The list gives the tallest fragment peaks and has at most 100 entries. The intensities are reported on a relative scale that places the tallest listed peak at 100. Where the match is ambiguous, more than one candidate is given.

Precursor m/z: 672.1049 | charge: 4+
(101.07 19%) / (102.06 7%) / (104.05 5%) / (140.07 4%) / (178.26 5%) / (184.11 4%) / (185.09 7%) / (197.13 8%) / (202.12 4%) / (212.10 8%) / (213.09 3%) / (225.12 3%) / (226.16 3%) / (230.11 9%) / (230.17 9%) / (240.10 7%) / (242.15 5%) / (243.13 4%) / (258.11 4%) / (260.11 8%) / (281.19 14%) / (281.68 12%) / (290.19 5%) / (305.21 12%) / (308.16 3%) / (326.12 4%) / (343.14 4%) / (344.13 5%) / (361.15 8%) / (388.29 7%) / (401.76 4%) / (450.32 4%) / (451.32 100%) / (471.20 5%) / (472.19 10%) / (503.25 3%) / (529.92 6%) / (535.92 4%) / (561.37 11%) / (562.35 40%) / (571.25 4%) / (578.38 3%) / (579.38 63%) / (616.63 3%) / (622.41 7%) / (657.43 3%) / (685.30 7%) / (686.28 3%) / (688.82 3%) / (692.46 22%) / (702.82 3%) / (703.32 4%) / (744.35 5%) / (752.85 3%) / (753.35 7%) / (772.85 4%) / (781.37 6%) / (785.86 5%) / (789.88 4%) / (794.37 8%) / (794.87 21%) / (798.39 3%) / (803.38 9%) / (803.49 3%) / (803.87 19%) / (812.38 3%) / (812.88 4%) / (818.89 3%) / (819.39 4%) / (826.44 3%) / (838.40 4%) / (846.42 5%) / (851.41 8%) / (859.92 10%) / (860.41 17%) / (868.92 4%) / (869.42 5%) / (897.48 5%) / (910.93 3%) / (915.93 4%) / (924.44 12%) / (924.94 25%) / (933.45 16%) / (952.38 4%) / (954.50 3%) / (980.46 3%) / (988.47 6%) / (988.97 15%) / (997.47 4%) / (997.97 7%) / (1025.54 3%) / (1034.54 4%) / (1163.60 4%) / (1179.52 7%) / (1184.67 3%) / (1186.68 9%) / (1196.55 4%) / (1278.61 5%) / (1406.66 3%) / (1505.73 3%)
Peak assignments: 451.32: y1 +K(tmtpro), 226.16: y1++, 579.38: y2 +Q, 290.19: y2++, 692.46: y3 +L, 230.11: b2 +QT, 361.15: b3 +M, 1196.55: b10, 812.38: b14++, 868.92: b15++ +L, 933.45: b16++ +E, 997.47: b17++ +Q, 561.37: y2-H2O, 562.35: y2-NH3, 281.68: y2-NH3++, 803.49: y4-NH3, 212.10: b2-H2O, 213.09: b2-NH3, 343.14: b3-H2O, 344.13: b3-NH3, 471.20: b4-H2O, 472.19: b4-NH3, 571.25: b5-NH3, 685.30: b6-H2O, 686.28: b6-NH3, 952.38: b8-NH3, 1179.52: b10-NH3, 702.82: b12-NH3++, 752.85: b13-H2O++, 753.35: b13-NH3++, 803.38: b14-H2O++, 803.87: b14-NH3++, 859.92: b15-H2O++, 860.41: b15-NH3++, 924.44: b16-H2O++, 924.94: b16-NH3++, 988.47: b17-H2O++, 988.97: b17-NH3++, 101.07: a1, 202.12: a2, 225.12: LE-H2O internal, 240.10: EQ-H2O internal, 242.15: QL internal, 243.13: LE internal, 258.11: EQ internal, 260.11: MQ internal, 102.06: immonium E, 104.05: immonium M, 305.21: tag ion, 703.32: b12-NH3++ isotope, 812.88: b14++ isotope, 869.42: b15++ isotope, 997.97: b17++ isotope
Matches:
  QTMQVDEHARPQTTLEQLQK(tmtpro) - firm
Mods: a TMTpro tag on K20
Formula: C107[13C]7H190N32[15N]2O38S
Monoisotopic mass: 2684.3877 Da
Explained intensity: 71%
Bond coverage: 9 of 19
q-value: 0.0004
Species: Mus musculus

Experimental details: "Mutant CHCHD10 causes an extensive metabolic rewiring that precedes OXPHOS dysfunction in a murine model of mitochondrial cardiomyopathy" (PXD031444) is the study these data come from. organism=Mus musculus. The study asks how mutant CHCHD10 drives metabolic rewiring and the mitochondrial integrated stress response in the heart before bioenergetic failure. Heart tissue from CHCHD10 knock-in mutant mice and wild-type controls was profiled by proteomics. Recorded for this sample: material: heart. Protein cleavage by trypsin. Instrument: Orbitrap Fusion Lumos (fragmentation by HCD).